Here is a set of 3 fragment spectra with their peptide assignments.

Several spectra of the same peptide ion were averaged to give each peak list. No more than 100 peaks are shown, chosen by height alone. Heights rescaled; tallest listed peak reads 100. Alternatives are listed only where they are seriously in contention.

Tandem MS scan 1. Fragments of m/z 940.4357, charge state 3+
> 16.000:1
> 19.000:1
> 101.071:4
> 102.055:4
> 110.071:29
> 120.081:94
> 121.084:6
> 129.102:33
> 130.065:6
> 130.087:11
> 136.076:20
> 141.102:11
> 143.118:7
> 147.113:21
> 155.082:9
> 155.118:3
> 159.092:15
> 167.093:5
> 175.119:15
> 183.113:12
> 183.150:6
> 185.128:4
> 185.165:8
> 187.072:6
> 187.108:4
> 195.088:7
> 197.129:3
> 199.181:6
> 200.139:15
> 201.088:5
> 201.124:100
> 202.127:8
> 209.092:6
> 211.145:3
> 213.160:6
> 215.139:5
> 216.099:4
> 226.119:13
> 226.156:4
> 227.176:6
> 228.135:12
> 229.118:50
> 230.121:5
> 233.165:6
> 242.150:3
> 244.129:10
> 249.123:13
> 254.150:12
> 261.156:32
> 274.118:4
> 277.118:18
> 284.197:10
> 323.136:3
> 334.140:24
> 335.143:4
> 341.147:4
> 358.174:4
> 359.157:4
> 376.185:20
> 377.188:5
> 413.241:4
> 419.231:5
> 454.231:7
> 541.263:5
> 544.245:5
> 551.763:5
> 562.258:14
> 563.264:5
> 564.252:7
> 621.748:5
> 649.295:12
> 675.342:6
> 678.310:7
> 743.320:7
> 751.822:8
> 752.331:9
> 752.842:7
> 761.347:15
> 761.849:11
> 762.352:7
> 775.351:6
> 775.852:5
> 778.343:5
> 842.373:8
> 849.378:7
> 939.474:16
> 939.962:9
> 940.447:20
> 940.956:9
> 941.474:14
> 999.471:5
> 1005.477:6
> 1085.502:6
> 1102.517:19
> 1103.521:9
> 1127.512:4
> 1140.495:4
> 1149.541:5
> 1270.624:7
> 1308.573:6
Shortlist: {"DLFEGLLVSDLDGHPAPGVAESWDNK, carrying a potassium ion in place of a proton (+37.956 Da) at an undetermined site": 0.99}
Source protein: Periplasmic oligopeptide-binding protein OppA (oppA, P23843); Organism: Escherichia coli
Matched peaks:
147.113 y1+
261.156 y2+
649.295 y5+
778.343 y6+
849.378 y7+
1005.477 y9+
1102.517 y10+
551.763 y10++
1270.624 y12+
229.118 b2+
376.185 b3+
562.258 b5+
675.342 b6+
1127.512 b10+
775.351 b14++
129.102 y1-H2O+
130.087 y1-NH3+
244.129 y2-NH3+
359.157 y3-NH3+
1085.502 y10-NH3+
1149.541 y22-NH3++
358.174 b3-H2O+
544.245 b5-H2O+
201.124 a2+
940.447 prec+++
155.082 int PG
167.093 int GH-CO
185.165 int LV-CO
187.072 int EG
187.108 int VS
195.088 int GH
199.181 int LL-CO
201.088 int AE
213.160 int LV
226.119 int APG
227.176 int LL
228.135 int GVA
249.123 int FE-CO
254.150 int PGV
274.118 int SW
277.118 int FE
284.197 int GLL
334.140 int FEG
413.241 int EGLL
454.231 int PGVAE
541.263 int PGVAES
102.055 immonium E
110.071 immonium H
120.081 immonium F
159.092 immonium W
121.084 immonium F isotope
202.127 a2+ isotope
230.121 b2+ isotope
335.143 int FEG isotope
377.188 b3+ isotope
563.264 b5+ isotope
775.852 b14++ isotope
1103.521 y10+ isotope

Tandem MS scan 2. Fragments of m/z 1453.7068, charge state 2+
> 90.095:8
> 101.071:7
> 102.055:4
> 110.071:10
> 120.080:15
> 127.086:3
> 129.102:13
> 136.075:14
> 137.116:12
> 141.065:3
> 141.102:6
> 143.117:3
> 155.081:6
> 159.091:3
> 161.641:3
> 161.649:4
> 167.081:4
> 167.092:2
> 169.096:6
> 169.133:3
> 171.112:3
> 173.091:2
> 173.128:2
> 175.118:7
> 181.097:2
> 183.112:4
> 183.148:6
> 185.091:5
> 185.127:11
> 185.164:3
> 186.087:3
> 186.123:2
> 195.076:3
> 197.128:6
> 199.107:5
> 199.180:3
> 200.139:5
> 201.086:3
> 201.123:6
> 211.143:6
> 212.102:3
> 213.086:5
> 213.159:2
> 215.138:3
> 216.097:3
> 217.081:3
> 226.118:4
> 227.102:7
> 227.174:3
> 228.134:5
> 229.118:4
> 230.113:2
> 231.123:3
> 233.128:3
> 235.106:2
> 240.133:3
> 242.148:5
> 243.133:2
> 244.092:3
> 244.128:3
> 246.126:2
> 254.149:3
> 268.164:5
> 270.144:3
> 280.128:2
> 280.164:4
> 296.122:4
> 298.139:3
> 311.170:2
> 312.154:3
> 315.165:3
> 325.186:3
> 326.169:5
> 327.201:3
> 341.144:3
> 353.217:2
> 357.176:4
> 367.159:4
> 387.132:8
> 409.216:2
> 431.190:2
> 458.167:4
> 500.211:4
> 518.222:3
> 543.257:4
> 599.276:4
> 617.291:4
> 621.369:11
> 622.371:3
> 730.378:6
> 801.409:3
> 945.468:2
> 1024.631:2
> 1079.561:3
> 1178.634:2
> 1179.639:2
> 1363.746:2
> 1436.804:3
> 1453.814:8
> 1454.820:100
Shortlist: {"APEC(cam)IEFAN(deam)KHN(deam)MALVTIEDLVAYR": 0.90}
Bond coverage: 8 of 24; Source protein: 3,4-dihydroxy-2-butanone 4-phosphate synthase (ribB, P0A7J0); Organism: Escherichia coli
Matched peaks:
175.118 y1+
409.216 y3+
621.369 y5+
1079.561 y9+
1178.634 y10+
169.096 b2+
298.139 b3+
458.167 b4+
280.128 b3-H2O+
141.102 a2+
270.144 a3+
315.165 int AN(deam)K
387.132 int PEC(cam)
431.190 int N(deam)MAL
500.211 int PEC(cam)I
102.055 immonium E
110.071 immonium H
120.080 immonium F
136.075 immonium Y
622.371 y5+ isotope
1179.639 y10+ isotope

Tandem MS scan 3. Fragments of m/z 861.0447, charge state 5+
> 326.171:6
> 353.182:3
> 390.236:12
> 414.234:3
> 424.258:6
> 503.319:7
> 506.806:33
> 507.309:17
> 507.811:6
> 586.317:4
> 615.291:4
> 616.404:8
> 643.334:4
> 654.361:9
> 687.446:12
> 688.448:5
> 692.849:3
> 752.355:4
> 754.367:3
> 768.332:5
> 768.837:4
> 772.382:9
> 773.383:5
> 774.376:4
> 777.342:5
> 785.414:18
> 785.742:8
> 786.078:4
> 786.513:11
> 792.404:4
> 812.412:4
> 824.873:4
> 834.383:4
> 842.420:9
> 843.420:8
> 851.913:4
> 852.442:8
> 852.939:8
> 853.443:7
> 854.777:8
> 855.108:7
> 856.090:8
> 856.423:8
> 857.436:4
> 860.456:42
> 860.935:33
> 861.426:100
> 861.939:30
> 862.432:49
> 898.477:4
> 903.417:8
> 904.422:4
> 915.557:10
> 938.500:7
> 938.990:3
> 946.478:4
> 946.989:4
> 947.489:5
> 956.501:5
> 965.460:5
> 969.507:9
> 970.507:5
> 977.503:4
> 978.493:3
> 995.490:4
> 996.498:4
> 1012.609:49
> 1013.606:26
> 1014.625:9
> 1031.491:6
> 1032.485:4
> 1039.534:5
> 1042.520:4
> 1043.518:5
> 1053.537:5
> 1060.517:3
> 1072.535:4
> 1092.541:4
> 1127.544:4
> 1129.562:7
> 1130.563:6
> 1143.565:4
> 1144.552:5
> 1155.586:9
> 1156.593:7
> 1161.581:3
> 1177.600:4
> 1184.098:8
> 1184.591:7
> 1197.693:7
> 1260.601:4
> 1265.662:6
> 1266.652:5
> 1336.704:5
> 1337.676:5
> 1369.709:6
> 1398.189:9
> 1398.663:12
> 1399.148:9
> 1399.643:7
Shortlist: {"DGKLTAGEMQGGC(cam)FTISSIGGLGTTHFAPIVNAPEVAILGVSK": 0.90}
Bond coverage: 16 of 42; Source protein: Dihydrolipoyllysine-residue acetyltransferase component of pyruvate dehydrogenase complex (aceF, P06959); Organism: Escherichia coli
Matched peaks:
390.236 y4+
503.319 y5+
616.404 y6+
687.446 y7+
786.513 y8+
915.557 y9+
1012.609 y10+
506.806 y10++
1197.693 y12+
414.234 b4+
586.317 b6+
643.334 b7+
772.382 b8+
903.417 b9+
1031.491 b10+
777.342 b15++
1398.189 b28++
1129.562 b34+++
754.367 b8-H2O+
1127.544 b12-H2O+
768.332 b15-H2O++
824.873 b16-H2O++
326.171 int PEV
424.258 int PIVN
507.309 y10++ isotope
507.811 y10++ 2nd isotope
688.448 y7+ isotope
768.837 b15-H2O++ isotope
773.383 b8+ isotope
774.376 b8+ 2nd isotope
904.422 b9+ isotope
1013.606 y10+ isotope
1014.625 y10+ 2nd isotope
1032.485 b10+ isotope

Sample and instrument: The origin of the sample is Escherichia coli. Dissociation method: HCD.